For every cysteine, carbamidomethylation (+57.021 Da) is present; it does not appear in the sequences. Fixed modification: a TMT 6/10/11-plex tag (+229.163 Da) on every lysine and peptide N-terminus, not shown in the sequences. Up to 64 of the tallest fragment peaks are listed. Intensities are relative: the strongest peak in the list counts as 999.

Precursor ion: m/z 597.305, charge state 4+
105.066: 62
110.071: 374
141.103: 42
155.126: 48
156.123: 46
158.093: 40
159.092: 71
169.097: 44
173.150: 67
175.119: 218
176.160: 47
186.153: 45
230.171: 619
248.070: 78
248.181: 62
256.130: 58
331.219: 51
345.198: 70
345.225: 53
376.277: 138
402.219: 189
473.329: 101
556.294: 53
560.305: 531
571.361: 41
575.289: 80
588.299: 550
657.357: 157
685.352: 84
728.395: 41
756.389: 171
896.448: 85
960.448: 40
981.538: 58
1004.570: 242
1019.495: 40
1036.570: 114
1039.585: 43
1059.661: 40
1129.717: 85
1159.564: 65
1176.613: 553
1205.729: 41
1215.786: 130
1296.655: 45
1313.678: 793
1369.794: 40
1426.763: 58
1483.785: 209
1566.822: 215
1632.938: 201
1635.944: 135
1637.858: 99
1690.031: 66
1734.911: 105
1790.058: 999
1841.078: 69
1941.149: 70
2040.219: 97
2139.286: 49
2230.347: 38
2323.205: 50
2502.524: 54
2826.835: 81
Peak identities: y1+ +R (175.119); y6+ (1004.570); y7++ +D (560.305); y8+ +G (1176.613); y9+ +H (1313.678); y10+ +I (1426.763); y11+ +G (1483.785); b1+ +D (345.198); b2+ +G (402.219); b3+ +W (588.299); b4+ +P (685.352); b5+ +A (756.389); b7+ +M(ox)G (960.448); y1-NH3+ (158.093); y9-NH3+ (1296.655); y12-CH4SO+ (1566.822); y13-CH4SO+ (1637.858); y14-CH4SO+ (1734.911); b7-CH4SO+ (896.448); a4+ (657.357); a5+ (728.395); internal PA-CO (141.103); internal PA (169.097); H immonium (110.071); W immonium (159.092); cleaved tag (230.171)
Peptide candidates:
  DGWPAM(ox)GIHGDKSQQER - 99%
Modified residues: oxidation on M6
Molecular formula: C96[13C]8H162N28[15N]2O32S
Monoisotopic mass: 2385.1901 Da
Share of listed intensity explained: 61%
Bonds covered: 12 of 16
Protein match: Probable ATP-dependent RNA helicase DDX5 (DDX5, P17844)
Location: 364-380
Organism: Homo sapiens
Observed mass: 2385.191 Da
Residues whose order the peaks leave open: K12-E16

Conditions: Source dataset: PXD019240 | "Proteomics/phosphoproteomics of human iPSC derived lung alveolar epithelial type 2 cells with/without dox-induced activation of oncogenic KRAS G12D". The specimen is from Homo sapiens. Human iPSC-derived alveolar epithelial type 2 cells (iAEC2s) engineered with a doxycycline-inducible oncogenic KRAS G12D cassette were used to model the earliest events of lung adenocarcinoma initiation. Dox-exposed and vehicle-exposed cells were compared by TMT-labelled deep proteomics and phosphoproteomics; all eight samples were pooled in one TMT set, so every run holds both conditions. Recorded for this sample: strain: iPSC line with NKX2-1 GFP and SFTPC tdTomato reporters; material: iPSC-derived alveolar epithelial type 2 cells; genotype: doxycycline-inducible KRAS G12D in AAVS1; extract: whole proteome; tmt mix: doxycycline vs vehicle. The protease here was trypsin. Measurements were performed with Q Exactive HF-X as the instrument. Fragments with a clear isotope pattern were recalculated as singly charged ions.